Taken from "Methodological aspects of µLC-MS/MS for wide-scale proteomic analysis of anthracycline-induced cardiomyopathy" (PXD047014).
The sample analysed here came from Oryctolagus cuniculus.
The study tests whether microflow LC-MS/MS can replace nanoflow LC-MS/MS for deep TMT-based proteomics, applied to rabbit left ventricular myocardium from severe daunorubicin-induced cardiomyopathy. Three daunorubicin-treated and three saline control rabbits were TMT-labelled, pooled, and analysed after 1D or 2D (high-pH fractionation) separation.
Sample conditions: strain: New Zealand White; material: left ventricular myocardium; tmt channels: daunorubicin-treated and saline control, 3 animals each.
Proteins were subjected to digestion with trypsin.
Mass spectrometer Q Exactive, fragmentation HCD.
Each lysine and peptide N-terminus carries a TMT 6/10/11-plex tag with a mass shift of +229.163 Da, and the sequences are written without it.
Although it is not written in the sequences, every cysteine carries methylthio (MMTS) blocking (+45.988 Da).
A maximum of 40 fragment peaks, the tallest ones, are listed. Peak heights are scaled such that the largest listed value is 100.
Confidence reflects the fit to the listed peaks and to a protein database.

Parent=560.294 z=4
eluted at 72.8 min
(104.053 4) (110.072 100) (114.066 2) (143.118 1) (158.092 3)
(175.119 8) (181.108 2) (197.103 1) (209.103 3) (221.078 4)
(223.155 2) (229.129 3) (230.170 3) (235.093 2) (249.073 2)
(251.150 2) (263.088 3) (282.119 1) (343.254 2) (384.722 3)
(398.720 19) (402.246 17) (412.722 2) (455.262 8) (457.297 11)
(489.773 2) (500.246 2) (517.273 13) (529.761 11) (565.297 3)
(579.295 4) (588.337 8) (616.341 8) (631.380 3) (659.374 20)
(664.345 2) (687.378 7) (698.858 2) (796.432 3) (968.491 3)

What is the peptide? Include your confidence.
{"INMAHLCVIGSHAVN(+0.98)GVAR": "99%"}

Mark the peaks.
104.05 → immonium M
110.07 → immonium H
158.09 → y1-17
175.12 → y1
181.11 → internal AH-28
209.10 → internal AH
221.08 → internal CV-28
223.16 → internal HL-28
229.13 → y2-17
230.17 → whole tag
235.09 → internal LC-28
249.07 → internal CV
251.15 → internal HL
263.09 → internal LC
282.12 → internal GSH
343.25 → b1
398.72 → b5^2+
402.25 → y4
412.72 → y8^2+
455.26 → b6^2+
457.30 → b2
500.25 → y5-17
517.27 → y5
529.76 → b7^2+
579.30 → b8^2+
588.34 → b3
616.34 → y6
631.38 → a4
659.37 → b4
664.35 → b10^2+
687.38 → y7
698.86 → b11-18^2+
796.43 → b5
968.49 → y10

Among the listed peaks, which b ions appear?
b1, b2, b3, b4, b5, b6, b7, b8 and b10.